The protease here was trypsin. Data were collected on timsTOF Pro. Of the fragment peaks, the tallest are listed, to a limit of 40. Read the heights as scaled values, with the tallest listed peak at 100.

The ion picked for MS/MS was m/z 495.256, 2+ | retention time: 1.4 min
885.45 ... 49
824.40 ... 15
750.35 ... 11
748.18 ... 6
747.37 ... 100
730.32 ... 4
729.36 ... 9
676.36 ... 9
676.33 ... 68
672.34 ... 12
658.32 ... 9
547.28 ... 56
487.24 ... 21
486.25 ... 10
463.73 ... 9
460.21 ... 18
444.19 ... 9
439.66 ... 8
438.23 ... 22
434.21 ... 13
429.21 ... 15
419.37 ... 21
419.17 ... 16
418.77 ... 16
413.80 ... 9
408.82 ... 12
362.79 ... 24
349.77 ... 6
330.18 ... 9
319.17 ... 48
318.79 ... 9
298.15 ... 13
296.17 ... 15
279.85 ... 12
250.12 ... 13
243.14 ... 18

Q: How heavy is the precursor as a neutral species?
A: Computed: 988.497 Da. Method: (m/z − 1.00728) × 2.

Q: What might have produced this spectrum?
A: {"NKAELDGSR": 0.99}

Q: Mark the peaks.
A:
  747.37 y7
  676.33 y6
  319.17 y3
  438.23 y8^2
  243.14 b2
  434.21 y4
  486.25 parent-H2O^2
  658.32 y6-H2O
  729.36 y7-H2O

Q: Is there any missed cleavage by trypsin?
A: Yes: after K2 (1 in all).

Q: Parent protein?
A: Aminopeptidase P (BruAb1_1413, Q57C91), residues 315 to 323.

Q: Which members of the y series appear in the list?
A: y3, y4, y6, y7 and y8.